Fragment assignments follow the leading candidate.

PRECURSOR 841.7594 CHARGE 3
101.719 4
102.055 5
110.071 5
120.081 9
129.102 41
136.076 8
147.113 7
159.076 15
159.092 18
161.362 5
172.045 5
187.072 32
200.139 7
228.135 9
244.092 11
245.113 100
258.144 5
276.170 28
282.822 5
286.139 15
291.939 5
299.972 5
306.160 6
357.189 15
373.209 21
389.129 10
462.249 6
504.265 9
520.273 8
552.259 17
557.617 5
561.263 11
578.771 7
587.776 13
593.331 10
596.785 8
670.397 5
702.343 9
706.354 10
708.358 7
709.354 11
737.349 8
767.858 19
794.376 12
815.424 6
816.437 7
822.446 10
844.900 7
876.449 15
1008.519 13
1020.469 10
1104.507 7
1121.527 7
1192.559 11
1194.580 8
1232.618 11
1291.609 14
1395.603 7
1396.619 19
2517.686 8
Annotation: 102.055 is imm. E, 110.071 is imm. H, 120.081 is imm. F, 159.092 is imm. W, 200.139 is a2, 228.135 is b2, 244.092 is int(NE), 245.113 is y2, 276.170 is int(FK), 357.189 is int(GLW), 373.209 is y3, 462.249 is int(WFK), 520.273 is y4, 552.259 is b11-H2O^2+, 561.263 is b11^2+, 587.776 is b12-H2O^2+, 596.785 is b12^2+, 706.354 is y5, 737.349 is b7, 767.858 is b15^2+, 794.376 is b8, 876.449 is y7, 1020.469 is b10, 1104.507 is b11-NH3, 1121.527 is b11, 1192.559 is b12, 1232.618 is y10, 1291.609 is b13
Candidates:
#1 NIIHGSDGPETAVNEIGLWFKPE: firm
Mods: none
Chemical formula: C114H171N29O36
Intensity explained: 57%
Backbone bonds with an ion: 13 of 22
Peptide ends: one end was not made by the enzyme
Residues the ladder does not order: N1-I2, I3-D7, P9-E10, N14-E15, G17-L18, P22-E23

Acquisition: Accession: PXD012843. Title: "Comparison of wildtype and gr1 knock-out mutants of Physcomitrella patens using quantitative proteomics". This sample is of Physcomitrium patens origin. Proteolytic enzyme: trypsin. These are HCD spectra acquired on Q Exactive.